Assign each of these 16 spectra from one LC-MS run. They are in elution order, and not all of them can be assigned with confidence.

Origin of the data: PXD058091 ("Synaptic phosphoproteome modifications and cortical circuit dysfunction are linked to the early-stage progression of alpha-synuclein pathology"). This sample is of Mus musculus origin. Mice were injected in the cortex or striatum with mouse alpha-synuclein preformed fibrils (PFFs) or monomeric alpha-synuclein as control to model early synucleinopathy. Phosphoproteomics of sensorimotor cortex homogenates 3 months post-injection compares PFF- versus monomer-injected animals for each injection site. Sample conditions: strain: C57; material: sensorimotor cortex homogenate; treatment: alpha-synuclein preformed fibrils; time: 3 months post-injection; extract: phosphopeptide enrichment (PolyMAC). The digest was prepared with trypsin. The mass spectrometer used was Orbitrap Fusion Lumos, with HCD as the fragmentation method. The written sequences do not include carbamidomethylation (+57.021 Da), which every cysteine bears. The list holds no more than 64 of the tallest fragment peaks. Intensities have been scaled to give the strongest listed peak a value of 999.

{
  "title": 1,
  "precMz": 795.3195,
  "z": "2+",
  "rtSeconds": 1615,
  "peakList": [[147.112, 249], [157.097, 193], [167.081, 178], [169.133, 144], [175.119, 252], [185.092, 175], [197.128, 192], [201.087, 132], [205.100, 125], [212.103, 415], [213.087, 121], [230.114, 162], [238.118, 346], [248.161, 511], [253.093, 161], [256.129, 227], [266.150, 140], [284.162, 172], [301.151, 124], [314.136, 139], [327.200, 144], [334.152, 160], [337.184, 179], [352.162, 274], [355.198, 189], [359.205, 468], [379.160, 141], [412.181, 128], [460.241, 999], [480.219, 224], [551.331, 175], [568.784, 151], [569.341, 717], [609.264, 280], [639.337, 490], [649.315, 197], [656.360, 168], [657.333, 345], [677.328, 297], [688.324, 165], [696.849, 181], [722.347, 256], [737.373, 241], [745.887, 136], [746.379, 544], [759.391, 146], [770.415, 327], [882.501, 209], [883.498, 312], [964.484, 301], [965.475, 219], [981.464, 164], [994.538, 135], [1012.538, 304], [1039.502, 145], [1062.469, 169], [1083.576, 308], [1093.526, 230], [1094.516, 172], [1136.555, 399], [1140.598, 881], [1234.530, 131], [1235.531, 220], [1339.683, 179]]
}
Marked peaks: y1 = 175.119, y5 = 569.341, b3 = 230.114, b4 = 301.151, y5-18 = 551.331, y7-98^2 = 355.198, y10-98 = 1062.469, b3-18 = 212.103, b5-18 = 412.181
Best candidate: ASAAEGS[Phospho]EAS[Phospho]PPSLR
ID confidence: strong
Formula: C58H98N18O30P2
Protein's organism: Mus musculus
Stretches of unproven order: A1-A3, E5-S10, P11-L14

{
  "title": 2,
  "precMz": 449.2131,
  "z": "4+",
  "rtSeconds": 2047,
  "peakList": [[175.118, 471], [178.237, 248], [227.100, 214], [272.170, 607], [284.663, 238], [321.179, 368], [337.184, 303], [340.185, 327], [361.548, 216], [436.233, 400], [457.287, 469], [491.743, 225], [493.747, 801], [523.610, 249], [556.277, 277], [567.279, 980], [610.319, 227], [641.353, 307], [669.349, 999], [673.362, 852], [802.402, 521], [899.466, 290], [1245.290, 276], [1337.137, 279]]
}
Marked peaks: y1 = 175.118, y2 = 272.170, y4 = 457.287, y6 = 673.362, y6^2 = 337.184, y7 = 802.402, y5-18^2 = 284.663
Best candidate: GAGSRLS[Phospho]WPESEGKPR
ID confidence: moderate
Other contenders: GAGS[Phospho]RLSWPESEGKPR [very weak]
The fragments leave the site open.
Protein's organism: Mus musculus

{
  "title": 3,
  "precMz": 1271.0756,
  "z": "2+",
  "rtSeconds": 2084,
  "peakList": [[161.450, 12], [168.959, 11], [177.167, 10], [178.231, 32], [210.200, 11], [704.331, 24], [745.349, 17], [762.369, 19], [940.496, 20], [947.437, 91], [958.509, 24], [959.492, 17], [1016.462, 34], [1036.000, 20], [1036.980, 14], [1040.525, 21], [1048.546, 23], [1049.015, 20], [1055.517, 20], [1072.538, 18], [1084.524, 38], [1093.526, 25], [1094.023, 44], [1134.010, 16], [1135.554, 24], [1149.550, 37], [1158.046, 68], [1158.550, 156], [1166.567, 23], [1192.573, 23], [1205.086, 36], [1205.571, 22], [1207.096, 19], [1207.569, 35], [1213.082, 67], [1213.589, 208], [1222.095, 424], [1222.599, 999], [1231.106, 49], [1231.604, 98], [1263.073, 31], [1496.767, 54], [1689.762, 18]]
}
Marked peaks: y6 = 762.369, y8 = 958.509, y9 = 1072.538, b6 = 704.331, b8 = 947.437, y6-17 = 745.349, y8-18 = 940.496, y9-17 = 1055.517, y13-98 = 1496.767, y18-98^2 = 1048.546, b9-98 = 1016.462, b19-98^2 = 1084.524, precursor-98^2 = 1222.095, precursor-98^2 iso1 = 1222.599
Best candidate: SMESLRQDS[Phospho]LNQNPVSQRDEK
ID confidence: strong
Formula: C98H166N33O42PS
Protein's organism: Mus musculus
Stretches of unproven order: S1-R6, Q7-D8, S9-Q12, P14-V15, S16-K21

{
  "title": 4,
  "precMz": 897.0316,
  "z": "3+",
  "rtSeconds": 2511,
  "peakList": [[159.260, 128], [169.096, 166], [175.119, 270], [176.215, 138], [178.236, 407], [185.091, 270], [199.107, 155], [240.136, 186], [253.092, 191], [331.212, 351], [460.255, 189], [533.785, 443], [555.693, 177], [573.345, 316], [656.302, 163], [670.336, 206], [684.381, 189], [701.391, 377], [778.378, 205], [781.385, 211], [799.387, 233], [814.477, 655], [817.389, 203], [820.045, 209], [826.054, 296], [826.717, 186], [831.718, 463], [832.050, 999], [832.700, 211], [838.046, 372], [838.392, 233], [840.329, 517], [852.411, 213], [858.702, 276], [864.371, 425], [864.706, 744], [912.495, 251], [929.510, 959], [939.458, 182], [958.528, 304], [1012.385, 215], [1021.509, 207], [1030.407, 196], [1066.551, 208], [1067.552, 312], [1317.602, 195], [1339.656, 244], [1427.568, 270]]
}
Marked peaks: y1 = 175.119, y3 = 331.212, y4 = 460.255, y5 = 573.345, y6 = 701.391, y7 = 814.477, y8 = 929.510, y9 = 1066.551, y9^2 = 533.785, y12 = 1339.656, y12^2 = 670.336, y6-17 = 684.381, y8-17 = 912.495, b10-98^2 = 555.693, precursor-98^3 = 864.371, precursor-98^3 iso1 = 864.706
Best candidate: T[Phospho]GESARS[Phospho]EDDAASGEHDIQIEGVR
ID confidence: very weak
Other contenders: T[Phospho]GES[Phospho]ARSEDDAASGEHDIQIEGVR [very weak]; TGES[Phospho]ARS[Phospho]EDDAASGEHDIQIEGVR [very weak]
The fragments leave the site open.
Protein's organism: Mus musculus

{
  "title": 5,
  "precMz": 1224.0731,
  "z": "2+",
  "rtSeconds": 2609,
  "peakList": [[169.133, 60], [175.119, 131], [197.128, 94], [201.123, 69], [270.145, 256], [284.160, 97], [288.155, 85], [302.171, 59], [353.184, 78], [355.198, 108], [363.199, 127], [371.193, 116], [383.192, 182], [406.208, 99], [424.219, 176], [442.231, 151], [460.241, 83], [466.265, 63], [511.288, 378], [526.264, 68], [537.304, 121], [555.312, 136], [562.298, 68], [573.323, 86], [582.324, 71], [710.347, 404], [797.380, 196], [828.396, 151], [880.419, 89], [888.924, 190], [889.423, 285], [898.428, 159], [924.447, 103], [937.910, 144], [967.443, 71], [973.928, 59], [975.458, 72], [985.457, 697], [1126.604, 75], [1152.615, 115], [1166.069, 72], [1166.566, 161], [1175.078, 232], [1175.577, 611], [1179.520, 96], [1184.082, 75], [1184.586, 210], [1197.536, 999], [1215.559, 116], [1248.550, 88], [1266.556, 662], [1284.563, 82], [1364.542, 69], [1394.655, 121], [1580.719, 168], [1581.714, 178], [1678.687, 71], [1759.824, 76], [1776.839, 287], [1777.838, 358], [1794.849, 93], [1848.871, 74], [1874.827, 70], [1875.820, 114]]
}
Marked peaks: y1 = 175.119, y3 = 363.199, y4 = 526.264, y6 = 710.347, y7 = 797.380, y8 = 898.428, y9 = 985.457, y11 = 1197.536, y12 = 1364.542, y15 = 1678.687, y17 = 1874.827, y17^2 = 937.910, b2 = 201.123, b3 = 288.155, b6 = 573.323, y8-18 = 880.419, y9-18 = 967.443, y11-18 = 1179.520, y12-98 = 1266.556, y13-98 = 1394.655, y15-98 = 1580.719, y17-98 = 1776.839, y17-98^2 = 888.924, y18-98^2 = 924.447, b3-18 = 270.145, b6-18 = 555.312, b12-98 = 1152.615, precursor-98^2 = 1175.078, precursor-17^2 = 1215.559, int. PV-28 = 169.133, int. PV = 197.128, int. SLT-18 = 284.160, int. SLT = 302.171, int. PVGE = 383.192, int. PVGEK = 511.288, y17-98^2 iso1 = 889.423, precursor-98^2 iso1 = 1175.577, y15-98 iso1 = 1581.714, y17-98 iso1 = 1777.838, y17 iso1 = 1875.820
Best candidate: LSSLTAPVGEKS[Phospho]PDSTSPSYSTR
ID confidence: very strong
Formula: C100H164N27O42P
Protein's organism: Mus musculus
Stretches of unproven order: L1-S2, L4-A6, P7-V8, G9-K11, P13-D14, P18-S19, S21-T22

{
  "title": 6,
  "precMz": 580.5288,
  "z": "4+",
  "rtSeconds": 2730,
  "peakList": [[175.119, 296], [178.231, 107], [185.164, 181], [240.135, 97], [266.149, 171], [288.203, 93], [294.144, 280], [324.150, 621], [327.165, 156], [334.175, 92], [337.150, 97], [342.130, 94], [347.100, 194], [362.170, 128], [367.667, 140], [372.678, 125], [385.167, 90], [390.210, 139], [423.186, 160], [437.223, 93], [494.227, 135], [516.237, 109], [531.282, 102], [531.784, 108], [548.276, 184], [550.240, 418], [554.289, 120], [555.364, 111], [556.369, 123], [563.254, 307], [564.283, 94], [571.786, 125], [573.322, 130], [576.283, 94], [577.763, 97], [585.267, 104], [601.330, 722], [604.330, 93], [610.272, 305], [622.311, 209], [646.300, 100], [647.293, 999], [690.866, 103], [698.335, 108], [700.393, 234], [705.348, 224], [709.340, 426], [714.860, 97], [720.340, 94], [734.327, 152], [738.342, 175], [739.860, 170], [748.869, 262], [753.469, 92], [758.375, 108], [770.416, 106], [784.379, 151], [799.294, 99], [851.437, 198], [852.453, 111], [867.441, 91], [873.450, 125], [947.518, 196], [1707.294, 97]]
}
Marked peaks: y1 = 175.119, y3 = 390.210, y4 = 550.240, y5 = 647.293, y5^2 = 324.150, y6 = 734.327, y6^2 = 367.667, b7 = 851.437, b10^2 = 571.786, b11^2 = 622.311, b6-18 = 720.340, b11-98^2 = 573.322, b13-18^2 = 705.348, b14-18^2 = 748.869, b15-18^2 = 784.379
Best candidate: SRS[Phospho]LTLLPHGTPSSASPCSQR
ID confidence: weak
Other contenders: S[Phospho]RSLTLLPHGTPSSASPCSQR [very weak]; SRSLT[Phospho]LLPHGTPSSASPCSQR [very weak]
The fragments leave the site open.
Protein's organism: Mus musculus

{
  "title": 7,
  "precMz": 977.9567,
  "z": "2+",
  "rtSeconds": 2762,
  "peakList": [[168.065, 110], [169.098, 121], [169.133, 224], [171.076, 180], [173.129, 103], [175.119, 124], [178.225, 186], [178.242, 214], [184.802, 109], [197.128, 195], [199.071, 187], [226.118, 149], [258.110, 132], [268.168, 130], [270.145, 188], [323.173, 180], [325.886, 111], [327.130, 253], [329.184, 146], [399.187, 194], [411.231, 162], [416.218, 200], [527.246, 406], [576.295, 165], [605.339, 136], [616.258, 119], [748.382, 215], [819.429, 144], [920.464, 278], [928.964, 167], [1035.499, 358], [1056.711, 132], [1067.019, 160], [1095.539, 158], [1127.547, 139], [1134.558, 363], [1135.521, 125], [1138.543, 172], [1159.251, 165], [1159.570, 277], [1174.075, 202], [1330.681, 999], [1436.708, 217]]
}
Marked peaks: y5 = 576.295, y7 = 748.382, y8 = 819.429, y9 = 920.464, y10 = 1035.499, y11 = 1134.558, y13 = 1330.681, y3-17 = 329.184, b3-98 = 270.145, b4-98 = 399.187, b5-98 = 527.246, precursor-98^2 = 928.964, int. PV-28 = 169.133, int. PV = 197.128, int. QP = 226.118, int. EQ = 258.110
Best candidate: S[Phospho]LSEQPVVDTATATEQAK
ID confidence: weak
Other contenders: SLS[Phospho]EQPVVDTATATEQAK [very weak]
The fragments leave the site open.
Protein's organism: Mus musculus

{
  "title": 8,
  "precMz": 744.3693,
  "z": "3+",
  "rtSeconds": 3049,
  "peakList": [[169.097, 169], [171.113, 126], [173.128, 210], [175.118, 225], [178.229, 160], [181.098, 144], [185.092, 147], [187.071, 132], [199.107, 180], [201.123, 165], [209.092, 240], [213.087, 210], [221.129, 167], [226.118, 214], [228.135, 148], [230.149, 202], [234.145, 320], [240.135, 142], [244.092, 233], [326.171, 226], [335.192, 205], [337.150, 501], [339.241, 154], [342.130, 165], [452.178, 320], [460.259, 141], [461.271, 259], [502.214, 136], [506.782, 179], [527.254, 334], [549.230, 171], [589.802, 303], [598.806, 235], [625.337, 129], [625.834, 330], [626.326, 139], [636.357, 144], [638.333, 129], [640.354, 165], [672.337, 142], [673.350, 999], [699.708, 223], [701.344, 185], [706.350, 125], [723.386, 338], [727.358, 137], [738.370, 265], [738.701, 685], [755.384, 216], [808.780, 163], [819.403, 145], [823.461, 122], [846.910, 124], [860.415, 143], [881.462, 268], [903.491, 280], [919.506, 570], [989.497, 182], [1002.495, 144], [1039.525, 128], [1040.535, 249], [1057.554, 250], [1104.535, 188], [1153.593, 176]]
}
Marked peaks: y2 = 234.145, y3 = 335.192, y6 = 636.357, y7 = 723.386, y9 = 919.506, y9^2 = 460.259, y16^2 = 881.462, b2-18 = 209.092, b3-18 = 337.150, b4-18 = 452.178, b5-18 = 549.230, b8-18 = 903.491, a2 = 199.107, precursor-18^3 = 738.370, precursor-17^3 = 738.701, int. DPL = 326.171, int. PLK = 339.241
Best candidate: EPQDPLKLHSS[Phospho]PVSSTLTSK
ID confidence: moderate
Other contenders: EPQDPLKLHS[Phospho]SPVSSTLTSK [very weak]
The fragments leave the site open.
Protein's organism: Mus musculus

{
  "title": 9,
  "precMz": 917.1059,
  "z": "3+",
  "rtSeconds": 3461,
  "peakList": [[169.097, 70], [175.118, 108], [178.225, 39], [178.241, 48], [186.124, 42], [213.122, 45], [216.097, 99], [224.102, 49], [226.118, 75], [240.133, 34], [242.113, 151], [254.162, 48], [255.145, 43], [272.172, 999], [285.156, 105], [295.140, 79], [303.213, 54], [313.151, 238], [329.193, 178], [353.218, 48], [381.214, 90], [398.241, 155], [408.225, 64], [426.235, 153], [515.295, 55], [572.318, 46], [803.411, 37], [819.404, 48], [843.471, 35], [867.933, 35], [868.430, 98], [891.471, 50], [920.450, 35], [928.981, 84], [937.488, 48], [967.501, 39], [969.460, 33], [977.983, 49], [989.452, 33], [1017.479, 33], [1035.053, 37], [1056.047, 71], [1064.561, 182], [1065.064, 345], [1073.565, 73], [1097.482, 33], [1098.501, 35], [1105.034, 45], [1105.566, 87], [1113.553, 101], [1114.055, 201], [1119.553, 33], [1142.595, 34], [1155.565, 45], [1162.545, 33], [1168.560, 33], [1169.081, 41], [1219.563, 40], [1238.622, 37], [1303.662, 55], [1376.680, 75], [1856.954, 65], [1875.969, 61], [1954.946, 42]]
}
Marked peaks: y1 = 175.118, y2 = 272.172, y4 = 515.295, y7 = 843.471, y20^2 = 1162.545, b3 = 242.113, b4 = 313.151, b5 = 426.235, y2-18 = 254.162, y2-17 = 255.145, y20-98^2 = 1113.553, b3-18 = 224.102, b4-18 = 295.140, b5-18 = 408.225, b12-18 = 1073.565, a4 = 285.156, a5 = 398.241, int. GPA = 226.118, y20-98^2 iso1 = 1114.055
Best candidate: SGPALPPEGTLARS[Phospho]PS[Phospho]IDSIQKDPR
ID confidence: weak
Other contenders: SGPALPPEGT[Phospho]LARS[Phospho]PSIDSIQKDPR [very weak]; SGPALPPEGT[Phospho]LARSPS[Phospho]IDSIQKDPR [very weak]
The fragments leave the site open.
Protein's organism: Mus musculus

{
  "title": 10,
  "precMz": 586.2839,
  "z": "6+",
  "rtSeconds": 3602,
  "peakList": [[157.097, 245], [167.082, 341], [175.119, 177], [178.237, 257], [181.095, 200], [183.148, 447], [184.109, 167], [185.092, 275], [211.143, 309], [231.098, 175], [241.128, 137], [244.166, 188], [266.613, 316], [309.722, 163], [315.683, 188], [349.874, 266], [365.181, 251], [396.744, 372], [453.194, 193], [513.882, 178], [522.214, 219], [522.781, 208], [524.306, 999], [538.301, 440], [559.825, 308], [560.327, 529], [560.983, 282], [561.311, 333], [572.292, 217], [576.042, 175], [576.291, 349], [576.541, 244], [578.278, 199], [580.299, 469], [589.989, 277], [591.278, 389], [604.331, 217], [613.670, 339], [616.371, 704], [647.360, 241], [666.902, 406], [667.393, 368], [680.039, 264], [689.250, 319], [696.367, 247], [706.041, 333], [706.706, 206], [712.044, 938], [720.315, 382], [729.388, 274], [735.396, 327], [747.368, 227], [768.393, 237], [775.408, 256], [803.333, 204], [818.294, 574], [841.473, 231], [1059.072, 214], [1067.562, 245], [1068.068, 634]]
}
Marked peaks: y1 = 175.119, y7^2 = 396.744, y10^2 = 524.306, y10^3 = 349.874, y11^2 = 559.825, y12^2 = 616.371, y13^2 = 666.902, y16^3 = 560.983, b6 = 689.250, b7 = 818.294, b2-98 = 181.095, b4-98 = 365.181, b6-98 = 591.278, b7-98 = 720.315
Best candidate: T[Phospho]PSPPEEPSPLPSPTAS[Phospho]PNHTLAPASPAPVRPR
ID confidence: very weak
Other contenders: T[Phospho]PSPPEEPSPLPS[Phospho]PTASPNHTLAPASPAPVRPR [very weak]; TPS[Phospho]PPEEPSPLPSPTAS[Phospho]PNHTLAPASPAPVRPR [very weak]; T[Phospho]PSPPEEPS[Phospho]PLPSPTASPNHTLAPASPAPVRPR [very weak]
The fragments leave the site open.

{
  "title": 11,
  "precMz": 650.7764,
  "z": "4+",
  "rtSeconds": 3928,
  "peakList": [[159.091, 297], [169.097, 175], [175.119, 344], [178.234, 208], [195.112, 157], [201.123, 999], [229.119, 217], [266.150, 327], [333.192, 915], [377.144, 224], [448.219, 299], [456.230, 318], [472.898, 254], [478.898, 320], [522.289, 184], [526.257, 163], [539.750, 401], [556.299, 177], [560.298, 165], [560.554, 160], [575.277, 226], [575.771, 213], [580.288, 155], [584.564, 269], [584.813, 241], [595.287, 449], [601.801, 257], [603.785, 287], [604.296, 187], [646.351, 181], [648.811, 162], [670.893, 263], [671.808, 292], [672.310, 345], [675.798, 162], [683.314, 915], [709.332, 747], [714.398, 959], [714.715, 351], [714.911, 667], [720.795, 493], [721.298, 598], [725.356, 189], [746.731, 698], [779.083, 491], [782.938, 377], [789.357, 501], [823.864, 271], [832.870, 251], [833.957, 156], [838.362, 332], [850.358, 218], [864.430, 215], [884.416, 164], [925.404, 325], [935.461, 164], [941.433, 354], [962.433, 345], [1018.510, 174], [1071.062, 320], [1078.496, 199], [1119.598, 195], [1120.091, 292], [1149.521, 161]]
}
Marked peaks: y2 = 333.192, y3 = 448.219, y4 = 595.287, y5 = 709.332, y6 = 838.362, y7 = 925.404, b2 = 229.119, b6 = 725.356, b8 = 941.433, b9 = 1078.496, b9^2 = 539.750, b10 = 1149.521, b10^2 = 575.277, b11^2 = 648.811, b12-98^2 = 683.314, b14-98^2 = 789.357, b15-98^2 = 832.870, a2 = 201.123, int. NFD = 377.144, imm. W = 159.091
Best candidate: DLQRPDSEHAFS[Phospho]PDSENFDWK
ID confidence: very strong
Formula: C110H155N30O42P
Protein's organism: Mus musculus
Stretches of unproven order: D1-L2, Q3-D6, S7-E8, S12-D14, W20-K21

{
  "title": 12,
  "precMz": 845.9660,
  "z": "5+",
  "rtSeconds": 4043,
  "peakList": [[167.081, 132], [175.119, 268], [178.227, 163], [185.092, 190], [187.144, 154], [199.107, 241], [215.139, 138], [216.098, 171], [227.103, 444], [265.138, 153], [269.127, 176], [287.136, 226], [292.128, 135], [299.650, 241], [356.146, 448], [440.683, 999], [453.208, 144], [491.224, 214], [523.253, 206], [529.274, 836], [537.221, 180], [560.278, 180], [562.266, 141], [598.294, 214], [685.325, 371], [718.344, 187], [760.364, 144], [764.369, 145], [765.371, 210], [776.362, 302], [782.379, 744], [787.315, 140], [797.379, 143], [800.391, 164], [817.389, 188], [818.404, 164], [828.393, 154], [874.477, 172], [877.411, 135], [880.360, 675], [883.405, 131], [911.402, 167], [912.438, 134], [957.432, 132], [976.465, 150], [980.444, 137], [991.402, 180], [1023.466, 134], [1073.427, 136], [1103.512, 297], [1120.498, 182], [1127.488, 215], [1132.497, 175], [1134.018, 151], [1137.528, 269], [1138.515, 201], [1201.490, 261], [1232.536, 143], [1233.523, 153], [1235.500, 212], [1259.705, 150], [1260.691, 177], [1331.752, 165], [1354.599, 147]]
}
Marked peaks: y1 = 175.119, y4 = 529.274, y4^2 = 265.138, y7 = 880.360, y7^2 = 440.683, y10 = 1235.500, b3 = 287.136, b10 = 1073.427, b12 = 1201.490, y5-98 = 598.294, y5-98^2 = 299.650, y6-98 = 685.325, y7-98 = 782.379, y8-18 = 991.402, y10-98 = 1137.528, y20-98^2 = 1132.497, b3-18 = 269.127, b5-98 = 453.208, b8-98 = 718.344, b12-98 = 1103.512, int. PS-18 = 167.081, int. PS = 185.092, int. TL-28 = 187.144, int. TP = 199.107, int. TL = 215.139, int. SQ = 216.098, int. PE = 227.103, int. AGY = 292.128, int. PEE = 356.146, int. PPAQE = 523.253
Best candidate: ASQPS[Phospho]PPAQEAGYSTLAQSYTPDHPSELPEEPSS[Phospho]PQER
ID confidence: moderate
Other contenders: AS[Phospho]QPSPPAQEAGYSTLAQSYTPDHPSELPEEPSS[Phospho]PQER [very weak]
The fragments leave the site open.
Protein's organism: Mus musculus

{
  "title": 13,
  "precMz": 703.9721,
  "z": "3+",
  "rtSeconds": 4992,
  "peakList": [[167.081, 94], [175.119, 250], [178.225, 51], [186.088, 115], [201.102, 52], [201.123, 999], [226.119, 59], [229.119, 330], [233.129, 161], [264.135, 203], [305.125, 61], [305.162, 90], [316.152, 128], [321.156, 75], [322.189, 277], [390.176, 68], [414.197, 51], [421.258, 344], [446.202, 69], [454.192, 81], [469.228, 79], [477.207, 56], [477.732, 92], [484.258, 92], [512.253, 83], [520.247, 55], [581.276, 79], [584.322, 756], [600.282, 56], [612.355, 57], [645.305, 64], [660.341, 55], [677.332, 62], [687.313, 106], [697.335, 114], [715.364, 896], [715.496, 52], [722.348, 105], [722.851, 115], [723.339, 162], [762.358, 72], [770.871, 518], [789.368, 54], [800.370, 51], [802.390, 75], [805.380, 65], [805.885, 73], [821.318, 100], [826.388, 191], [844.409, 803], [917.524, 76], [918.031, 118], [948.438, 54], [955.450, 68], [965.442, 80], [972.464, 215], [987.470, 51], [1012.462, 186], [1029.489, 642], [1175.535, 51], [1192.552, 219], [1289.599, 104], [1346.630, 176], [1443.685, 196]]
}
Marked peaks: y1 = 175.119, y2 = 322.189, y3 = 421.258, y4 = 584.322, y5 = 715.364, y6 = 844.409, y7 = 972.464, y8 = 1029.489, y9 = 1192.552, y10 = 1289.599, y10^2 = 645.305, y11 = 1346.630, y12 = 1443.685, y12^2 = 722.348, y13^2 = 770.871, b2 = 229.119, b3 = 316.152, b8 = 821.318, y2-17 = 305.162, y6-18 = 826.388, y6-17^2 = 414.197, y7-17 = 955.450, y7-18^2 = 477.732, y8-17 = 1012.462, y9-17 = 1175.535, y13-17^2 = 762.358, y14-98^2 = 805.380, b8-98 = 723.339, a2 = 201.123, int. GQ = 186.088, int. PPGPY = 512.253, int. PGPYGQ = 600.282, y12^2 iso1 = 722.851, y14-98^2 iso1 = 805.885
Best candidate: DLSSS[Phospho]PPGPYGQEMYVFR
ID confidence: strong
Other contenders: DLSS[Phospho]SPPGPYGQEMYVFR [very weak]
The fragments leave the site open.
Formula: C91H133N22O32PS
Protein's organism: Mus musculus
Stretches of unproven order: D1-L2, S4-S5

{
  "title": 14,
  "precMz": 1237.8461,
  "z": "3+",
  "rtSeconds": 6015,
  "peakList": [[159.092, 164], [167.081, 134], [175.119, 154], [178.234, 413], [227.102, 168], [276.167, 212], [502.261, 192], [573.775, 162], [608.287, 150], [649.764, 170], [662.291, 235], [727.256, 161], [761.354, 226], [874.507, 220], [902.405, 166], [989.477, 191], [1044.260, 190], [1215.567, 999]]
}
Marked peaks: none made
Best candidate: not identified

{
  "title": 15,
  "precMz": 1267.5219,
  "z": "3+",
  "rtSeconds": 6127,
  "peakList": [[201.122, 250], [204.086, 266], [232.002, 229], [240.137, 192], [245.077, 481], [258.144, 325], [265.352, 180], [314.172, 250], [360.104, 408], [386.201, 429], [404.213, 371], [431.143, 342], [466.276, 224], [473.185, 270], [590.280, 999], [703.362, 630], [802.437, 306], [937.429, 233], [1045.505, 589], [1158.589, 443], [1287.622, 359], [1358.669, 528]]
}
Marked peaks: y3 = 404.213, y5 = 590.280, y6 = 703.362, y7 = 802.437, y9 = 1045.505, y10 = 1158.589, y11 = 1287.622, y12 = 1358.669, b4 = 473.185, y2-17 = 258.144, y3-18 = 386.201, a2 = 201.122, int. DE = 245.077, int. DED = 360.104
Best candidate: DLDEDEEGT[Phospho]DEDDVEADEDLLAELNEVLGEEQK
ID confidence: strong
Formula: C151H235N36O76P
Protein's organism: Mus musculus
Stretches of unproven order: D1-E4, D5-L21, N25-E26, G29-E30, E31-K33

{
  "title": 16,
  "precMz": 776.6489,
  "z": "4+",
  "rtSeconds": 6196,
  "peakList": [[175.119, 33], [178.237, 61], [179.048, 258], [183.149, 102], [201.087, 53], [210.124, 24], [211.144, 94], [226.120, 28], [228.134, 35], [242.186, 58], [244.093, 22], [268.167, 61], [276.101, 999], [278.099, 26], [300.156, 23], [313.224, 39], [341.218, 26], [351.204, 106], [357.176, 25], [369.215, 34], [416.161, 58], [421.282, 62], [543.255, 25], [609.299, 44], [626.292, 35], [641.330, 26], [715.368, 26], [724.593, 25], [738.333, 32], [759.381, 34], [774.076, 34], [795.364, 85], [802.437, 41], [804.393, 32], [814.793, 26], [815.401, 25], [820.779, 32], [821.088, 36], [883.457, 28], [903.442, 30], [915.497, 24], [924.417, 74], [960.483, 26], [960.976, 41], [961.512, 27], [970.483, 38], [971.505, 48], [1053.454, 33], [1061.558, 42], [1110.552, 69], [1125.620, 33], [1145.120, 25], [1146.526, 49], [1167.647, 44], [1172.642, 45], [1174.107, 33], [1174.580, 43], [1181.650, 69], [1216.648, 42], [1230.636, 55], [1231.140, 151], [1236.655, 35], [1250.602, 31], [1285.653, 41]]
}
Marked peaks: y1 = 179.048, y2 = 276.101, b2 = 242.186, b3 = 313.224, b8 = 802.437, b20^2 = 1174.107, b21^2 = 1230.636, y4-18 = 416.161, y6-18 = 626.292, b10-17 = 1061.558, b17-98^2 = 971.505, b21-98^2 = 1181.650, int. PL-28 = 183.149, int. AE = 201.087, int. PL = 211.144, int. PLG = 268.167, int. AEV = 300.156, int. PLGT = 369.215, int. PPLL = 421.282, b21^2 iso1 = 1231.140
Best candidate: LKAEVSSSIYFHKPRES[Phospho]PPLLPLGTPC
ID confidence: moderate